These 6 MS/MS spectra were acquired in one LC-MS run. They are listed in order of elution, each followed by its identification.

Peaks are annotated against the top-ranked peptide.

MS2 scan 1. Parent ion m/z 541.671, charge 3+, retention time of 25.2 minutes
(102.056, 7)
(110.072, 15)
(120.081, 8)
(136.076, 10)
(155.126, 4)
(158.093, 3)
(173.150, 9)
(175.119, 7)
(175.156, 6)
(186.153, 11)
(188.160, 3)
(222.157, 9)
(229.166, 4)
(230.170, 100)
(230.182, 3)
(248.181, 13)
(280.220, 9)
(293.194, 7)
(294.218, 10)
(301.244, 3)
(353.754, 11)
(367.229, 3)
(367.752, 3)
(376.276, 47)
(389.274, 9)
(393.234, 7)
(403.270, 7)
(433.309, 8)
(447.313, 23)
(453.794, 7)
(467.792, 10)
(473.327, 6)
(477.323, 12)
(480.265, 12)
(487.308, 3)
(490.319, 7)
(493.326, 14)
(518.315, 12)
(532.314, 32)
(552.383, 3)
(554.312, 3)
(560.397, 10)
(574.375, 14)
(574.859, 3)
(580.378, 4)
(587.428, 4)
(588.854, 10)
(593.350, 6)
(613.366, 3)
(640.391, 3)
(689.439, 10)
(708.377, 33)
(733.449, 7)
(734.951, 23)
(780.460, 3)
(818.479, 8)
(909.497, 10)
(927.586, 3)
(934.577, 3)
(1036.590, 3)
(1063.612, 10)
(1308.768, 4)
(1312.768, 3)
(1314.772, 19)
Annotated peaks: 376.276 -> y1 +K[+229.1629]; 447.313 -> y2 +A; 560.397 -> y3 +I; 689.439 -> y4 +E; 818.479 -> y5 +E; 1036.590 -> y7 +FA; 587.428 -> b1 +[+229.1629]-K[+229.1629]; 294.218 -> b1 2+; 367.752 -> b2 2+ +F; 403.270 -> b3 2+ +A; 934.577 -> b4 +E; 467.792 -> b4 2+; 1063.612 -> b5 +E; 532.314 -> b5 2+; 588.854 -> b6 2+ +I; 102.056 -> imm. E; 120.081 -> imm. F; 230.170 -> whole tag
Candidate: [+229.1629]-K[+229.1629]FAEEIAK[+229.1629]
Conf.: 0.99
Could also be: -

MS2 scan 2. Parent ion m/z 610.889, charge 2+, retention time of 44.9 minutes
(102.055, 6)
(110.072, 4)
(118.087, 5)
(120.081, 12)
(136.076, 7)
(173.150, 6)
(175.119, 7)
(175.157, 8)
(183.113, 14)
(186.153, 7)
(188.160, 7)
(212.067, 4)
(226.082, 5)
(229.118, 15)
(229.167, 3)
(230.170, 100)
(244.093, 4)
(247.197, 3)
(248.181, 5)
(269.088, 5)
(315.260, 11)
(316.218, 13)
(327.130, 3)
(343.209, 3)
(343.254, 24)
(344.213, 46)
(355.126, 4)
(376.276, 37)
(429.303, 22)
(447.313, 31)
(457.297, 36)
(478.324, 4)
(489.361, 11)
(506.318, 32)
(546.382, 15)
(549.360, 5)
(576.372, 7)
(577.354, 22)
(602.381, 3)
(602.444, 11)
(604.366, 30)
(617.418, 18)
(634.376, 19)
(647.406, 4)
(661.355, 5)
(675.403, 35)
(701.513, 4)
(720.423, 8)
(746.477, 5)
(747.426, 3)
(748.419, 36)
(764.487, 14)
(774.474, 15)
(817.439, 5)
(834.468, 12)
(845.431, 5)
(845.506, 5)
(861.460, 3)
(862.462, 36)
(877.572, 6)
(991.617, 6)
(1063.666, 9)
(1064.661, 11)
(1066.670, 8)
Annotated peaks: 376.276 -> y1 +K[+229.1629]; 447.313 -> y2 +A; 546.382 -> y3 +V; 617.418 -> y4 +A; 764.487 -> y5 +F; 877.572 -> y6 +L; 344.213 -> b1 +[+229.1629]-N; 457.297 -> b2 +L; 604.366 -> b3 +F; 675.403 -> b4 +A; 774.474 -> b5 +V; 845.506 -> b6 +A; 316.218 -> a1; 429.303 -> a2; 576.372 -> a3; 647.406 -> a4; 746.477 -> a5; 602.381 -> prec-NH3 2+; 120.081 -> imm. F; 230.170 -> whole tag
Candidate: [+229.1629]-NLFAVAK[+229.1629]
Conf.: 0.99
Could also be: -
Likely interfering peptide: [+229.1629]-LYAGNNIEV/2 at m/z 611.33, with 118.087 -> y1; 506.318 -> b2; 577.354 -> b3; 634.376 -> b4; 748.419 -> b5; 862.462 -> b6

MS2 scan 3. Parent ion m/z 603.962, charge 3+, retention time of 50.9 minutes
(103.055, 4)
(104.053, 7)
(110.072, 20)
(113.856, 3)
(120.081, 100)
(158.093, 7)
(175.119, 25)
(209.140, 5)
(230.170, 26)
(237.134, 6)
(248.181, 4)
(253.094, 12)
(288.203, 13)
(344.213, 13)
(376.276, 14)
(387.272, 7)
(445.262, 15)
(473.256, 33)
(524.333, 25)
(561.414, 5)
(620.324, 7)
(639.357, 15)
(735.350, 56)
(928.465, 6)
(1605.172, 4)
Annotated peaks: 175.119 -> y1 +R; 288.203 -> y2 +I; 387.272 -> y3 +V; 524.333 -> y4 +H; 639.357 -> y5 +D; 928.465 -> y8 +GTM; 344.213 -> b1 +[+229.1629]-N; 473.256 -> b2 +E; 620.324 -> b3 +F; 735.350 -> b4 +D; 158.093 -> y1-NH3; 445.262 -> a2; 209.140 -> int(HV-CO); 237.134 -> int(HV); 253.094 -> int(DH); 104.053 -> imm. M; 110.072 -> imm. H; 120.081 -> imm. F; 230.170 -> whole tag
Candidate: [+229.1629]-NEFDFGTMDHVIR
Conf.: 0.99
Could also be: -

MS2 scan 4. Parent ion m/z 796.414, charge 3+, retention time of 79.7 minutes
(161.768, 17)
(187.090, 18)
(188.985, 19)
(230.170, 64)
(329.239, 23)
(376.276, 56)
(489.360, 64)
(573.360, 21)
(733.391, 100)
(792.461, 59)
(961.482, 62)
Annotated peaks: 376.276 -> y1 +K[+229.1629]; 489.360 -> y2 +I; 792.461 -> y5 +SSE; 329.239 -> b1 +[+229.1629]-V; 573.360 -> b3 +PF; 733.391 -> b4 +C[+57.0215]; 961.482 -> b6 +PM; 230.170 -> whole tag
Candidate: [+229.1629]-VPFC[+57.0215]PMVGSEVYSSEIK[+229.1629]
Conf.: 0.90
Could also be: -

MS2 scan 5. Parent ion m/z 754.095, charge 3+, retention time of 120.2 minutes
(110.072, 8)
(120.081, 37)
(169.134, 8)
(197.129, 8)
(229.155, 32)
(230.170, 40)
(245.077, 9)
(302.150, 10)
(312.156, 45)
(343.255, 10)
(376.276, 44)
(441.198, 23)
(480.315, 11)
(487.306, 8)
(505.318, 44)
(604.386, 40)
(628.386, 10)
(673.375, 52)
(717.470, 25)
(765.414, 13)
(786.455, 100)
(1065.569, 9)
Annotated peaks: 376.276 -> y1 +K[+229.1629]; 505.318 -> y2 +E; 604.386 -> y3 +V; 717.470 -> y4 +I; 343.255 -> b1 +[+229.1629]-I; 673.375 -> b4 +NSE; 786.455 -> b5 +L; 487.306 -> y2-H2O; 169.134 -> int(PV-CO); 197.129 -> int(PV); 245.077 -> int(DE); 312.156 -> int(PVD); 441.198 -> int(PVDE); 120.081 -> imm. F; 230.170 -> whole tag
Candidate: [+229.1629]-INSELPVDEVFAIVEK[+229.1629]
Conf.: 0.90
Could also be: -

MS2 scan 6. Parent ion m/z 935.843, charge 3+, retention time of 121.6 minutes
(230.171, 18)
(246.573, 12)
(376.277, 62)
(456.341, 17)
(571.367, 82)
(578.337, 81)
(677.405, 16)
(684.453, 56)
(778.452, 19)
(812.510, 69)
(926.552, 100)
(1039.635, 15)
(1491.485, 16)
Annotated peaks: 376.277 -> y1 +K[+229.1629]; 578.337 -> y3 +SD; 677.405 -> y4 +V; 778.452 -> y5 +T; 456.341 -> b2 +[+229.1629]-LL; 571.367 -> b3 +D; 684.453 -> b4 +L; 812.510 -> b5 +Q; 926.552 -> b6 +N; 1039.635 -> b7 +L; 230.171 -> whole tag
Candidate: [+229.1629]-LLDLQNLIDSLDNTETTVSDK[+229.1629]
Conf.: 0.99
Could also be: -

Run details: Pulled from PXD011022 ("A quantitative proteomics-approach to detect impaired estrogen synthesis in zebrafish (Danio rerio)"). The sample analysed here came from Danio rerio. enzyme=trypsin. Acquisition instrument: Q Exactive.